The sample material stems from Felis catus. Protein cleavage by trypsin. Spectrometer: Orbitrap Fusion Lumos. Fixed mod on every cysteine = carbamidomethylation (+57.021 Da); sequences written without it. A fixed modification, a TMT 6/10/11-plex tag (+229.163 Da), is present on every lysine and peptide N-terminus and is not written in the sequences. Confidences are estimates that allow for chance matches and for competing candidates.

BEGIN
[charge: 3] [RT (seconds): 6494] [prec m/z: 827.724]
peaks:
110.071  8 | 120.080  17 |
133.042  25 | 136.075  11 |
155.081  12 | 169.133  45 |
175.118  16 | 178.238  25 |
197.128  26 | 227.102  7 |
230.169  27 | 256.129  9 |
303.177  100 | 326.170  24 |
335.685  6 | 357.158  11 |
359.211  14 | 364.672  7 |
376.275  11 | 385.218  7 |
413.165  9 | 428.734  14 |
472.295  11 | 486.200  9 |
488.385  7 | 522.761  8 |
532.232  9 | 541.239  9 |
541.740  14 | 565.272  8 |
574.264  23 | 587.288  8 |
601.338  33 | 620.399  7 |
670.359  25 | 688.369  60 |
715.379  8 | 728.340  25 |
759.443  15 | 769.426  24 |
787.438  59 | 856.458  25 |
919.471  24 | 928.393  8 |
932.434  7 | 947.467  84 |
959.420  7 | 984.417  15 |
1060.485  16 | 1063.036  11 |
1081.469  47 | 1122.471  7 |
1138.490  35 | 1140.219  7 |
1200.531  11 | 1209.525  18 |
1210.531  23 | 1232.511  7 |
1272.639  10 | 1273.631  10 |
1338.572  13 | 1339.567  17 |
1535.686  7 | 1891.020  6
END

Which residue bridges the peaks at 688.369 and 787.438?
The residue mass of valine (V) is 99.068, which matches the gap of 99.069.

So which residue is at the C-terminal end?
It is arginine (R).

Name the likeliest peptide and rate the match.
- ELESVCPVEAGPGTCTFDQR (confidence 99%)

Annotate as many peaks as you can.
120.080 is F immonium, 133.042 is C(cam) immonium, 155.081 is int GP, 169.133 is int PV-CO, 175.118 is y1, 197.128 is int PV, 230.169 is cleaved tag, 256.129 is int PGT, 303.177 is y2, 326.170 is int PVE, 357.158 is int VCP, 359.211 is b1, 472.295 is b2, 486.200 is int CPVE, 532.232 is y9-H2O++, 541.239 is y9++, 565.272 is y4, 601.338 is b3, 670.359 is b4-H2O, 688.369 is b4, 759.443 is a5, 769.426 is b5-H2O, 787.438 is b5, 919.471 is a6, 947.467 is b6, 984.417 is y8, 1081.469 is y9, 1138.490 is y10, 1209.525 is y11, 1210.531 is y11 13C, 1272.639 is b9, 1338.572 is y12, 1339.567 is y12 13C

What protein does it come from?
Phosphodiesterase 12 (PDE12, A0ABI7ZSS5), residues 262 to 281.

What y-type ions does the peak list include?
y1, y2, y4, y8, y9, y10, y11 and y12.

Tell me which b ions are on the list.
b1, b2, b3, b4, b5, b6 and b9.